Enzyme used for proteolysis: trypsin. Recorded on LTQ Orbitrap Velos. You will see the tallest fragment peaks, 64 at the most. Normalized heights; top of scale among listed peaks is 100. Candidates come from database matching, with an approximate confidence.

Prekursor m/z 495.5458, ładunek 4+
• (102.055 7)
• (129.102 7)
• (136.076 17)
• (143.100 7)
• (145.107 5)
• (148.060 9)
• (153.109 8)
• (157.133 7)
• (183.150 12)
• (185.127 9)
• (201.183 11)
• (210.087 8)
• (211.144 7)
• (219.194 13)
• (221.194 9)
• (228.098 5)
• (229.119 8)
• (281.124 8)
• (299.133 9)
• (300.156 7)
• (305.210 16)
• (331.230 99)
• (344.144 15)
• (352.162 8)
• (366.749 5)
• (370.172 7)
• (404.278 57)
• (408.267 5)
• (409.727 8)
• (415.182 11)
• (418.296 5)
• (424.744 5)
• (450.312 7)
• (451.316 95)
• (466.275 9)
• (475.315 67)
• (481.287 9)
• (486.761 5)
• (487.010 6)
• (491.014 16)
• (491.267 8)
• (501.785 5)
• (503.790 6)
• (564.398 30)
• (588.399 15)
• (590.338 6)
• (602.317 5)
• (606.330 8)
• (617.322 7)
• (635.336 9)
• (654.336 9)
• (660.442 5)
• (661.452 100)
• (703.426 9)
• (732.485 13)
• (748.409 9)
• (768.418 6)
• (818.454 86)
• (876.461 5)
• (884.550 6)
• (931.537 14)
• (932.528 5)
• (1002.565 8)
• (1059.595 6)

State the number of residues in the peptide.
A total of 14 residues.

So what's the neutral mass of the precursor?
The m/z less the proton mass (1.00728), all multiplied by 4, is 1978.154 Da.

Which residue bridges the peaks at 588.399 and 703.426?
The separation is 115.027, consistent with aspartate (D) at residue mass 115.027.

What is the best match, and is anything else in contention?
[iTRAQ8plex]-VALDDLAGSTAPLK[iTRAQ8plex]
Confidence: very high

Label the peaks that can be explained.
  451.316 y1
  564.398 y2
  661.452 y3
  331.230 y3 2+
  732.485 y4
  366.749 y4 2+
  404.278 b1
  475.315 b2
  588.399 b3
  703.426 b4
  818.454 b5
  931.537 b6
  1002.565 b7
  1059.595 b8
  408.267 y5-H2O 2+
  157.133 internal AL-CO
  183.150 internal PL-CO
  185.127 internal AL
  211.144 internal PL
  229.119 internal LD
  300.156 internal ALD
  344.144 internal LDD
  415.182 internal ALDD
  305.210 whole tag

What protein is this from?
Uncharacterized protein (PTTT1_LOCUS52891, A0A8J9XAA0), residues 8 to 21.

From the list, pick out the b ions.
b1, b2, b3, b4, b5, b6, b7 and b8.